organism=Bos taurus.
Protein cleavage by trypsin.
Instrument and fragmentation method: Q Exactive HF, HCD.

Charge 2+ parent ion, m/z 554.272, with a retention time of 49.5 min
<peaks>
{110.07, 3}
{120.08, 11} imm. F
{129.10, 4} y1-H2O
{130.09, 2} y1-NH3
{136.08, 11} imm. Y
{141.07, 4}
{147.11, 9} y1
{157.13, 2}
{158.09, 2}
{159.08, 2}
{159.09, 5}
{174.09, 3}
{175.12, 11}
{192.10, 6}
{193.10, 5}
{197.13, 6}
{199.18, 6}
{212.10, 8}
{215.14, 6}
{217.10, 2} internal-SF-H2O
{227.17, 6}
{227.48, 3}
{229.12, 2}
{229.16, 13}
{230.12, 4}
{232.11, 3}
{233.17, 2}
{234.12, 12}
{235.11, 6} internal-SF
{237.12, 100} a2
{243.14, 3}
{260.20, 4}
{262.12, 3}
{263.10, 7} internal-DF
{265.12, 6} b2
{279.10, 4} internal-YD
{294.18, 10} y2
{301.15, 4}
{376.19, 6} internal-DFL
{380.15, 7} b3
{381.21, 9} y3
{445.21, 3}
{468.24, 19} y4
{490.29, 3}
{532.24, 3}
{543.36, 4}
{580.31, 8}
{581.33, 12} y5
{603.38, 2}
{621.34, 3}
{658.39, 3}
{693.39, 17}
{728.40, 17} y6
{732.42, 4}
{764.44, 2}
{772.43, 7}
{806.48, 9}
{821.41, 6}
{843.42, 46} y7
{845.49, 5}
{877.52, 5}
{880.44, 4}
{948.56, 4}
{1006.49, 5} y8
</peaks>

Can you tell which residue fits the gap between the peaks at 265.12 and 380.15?
Difference 115.03, in line with aspartate (D) (residue mass 115.03).

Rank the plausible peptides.
TYDFLSSFK
Confidence in the match: 99%
Apparently also in the isolation window: GTAAILEYLR (2+), giving 159.08 -> b2, 175.12 -> y1, 301.15 -> b4, 580.31 -> y4, 693.39 -> y5, 806.48 -> y6, 877.52 -> y7, 948.56 -> y8